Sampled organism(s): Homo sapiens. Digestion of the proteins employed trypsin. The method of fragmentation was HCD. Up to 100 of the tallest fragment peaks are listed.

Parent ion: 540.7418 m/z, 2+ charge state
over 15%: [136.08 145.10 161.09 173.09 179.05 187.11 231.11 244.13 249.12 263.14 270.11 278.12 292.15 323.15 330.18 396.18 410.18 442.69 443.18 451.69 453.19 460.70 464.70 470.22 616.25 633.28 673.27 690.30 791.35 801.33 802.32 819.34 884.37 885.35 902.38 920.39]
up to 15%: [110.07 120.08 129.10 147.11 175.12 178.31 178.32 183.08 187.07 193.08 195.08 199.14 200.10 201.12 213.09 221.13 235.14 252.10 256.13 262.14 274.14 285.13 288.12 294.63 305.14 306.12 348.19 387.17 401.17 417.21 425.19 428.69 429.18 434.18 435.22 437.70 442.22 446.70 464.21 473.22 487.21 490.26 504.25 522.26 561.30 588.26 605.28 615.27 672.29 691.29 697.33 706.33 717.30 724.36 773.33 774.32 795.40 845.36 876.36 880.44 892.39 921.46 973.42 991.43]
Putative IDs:
  QGHFYGETAA, very strong, 99%
Molecular formula: C48H65N13O16 | Precursor error: +1.7 ppm | Share of listed intensity explained: 52% | Backbone bonds with an ion: 7 of 9 | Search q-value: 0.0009 | Species: Homo sapiens | Specificity: one end was not made by the enzyme
Ion assignments: b8-H2O²⁺ = 451.69; y2 = 161.09; b7 = 819.34; b8-H2O = 902.38; b8 = 920.39; y3-H2O = 244.13; int. TA = 173.09; b5 = 633.28; b6-NH3 = 673.27; b5-NH3 = 616.25; b8²⁺ = 460.70; b7-NH3 = 802.32; b6 = 690.30; b7²⁺ = 410.18; b4 = 470.22; b4-NH3 = 453.19; Y immonium = 136.08; b3 = 323.15; b7-H2O = 801.33; int. TA-CO = 145.10; int. GET-H2O = 270.11; a7 = 791.35; F immonium = 120.08; a8 = 892.39; b3-NH3 = 306.12; b7-H2O²⁺ = 401.17; y3 = 262.14; a5 = 605.28; int. GET = 288.12; int. GE = 187.07; a4 = 442.22; b5-H2O = 615.27; b9-H2O²⁺ = 487.21; H immonium = 110.07; int. HF = 285.13; b3-H2O = 305.14; b9 = 991.43; b9-H2O = 973.42; b6-H2O = 672.29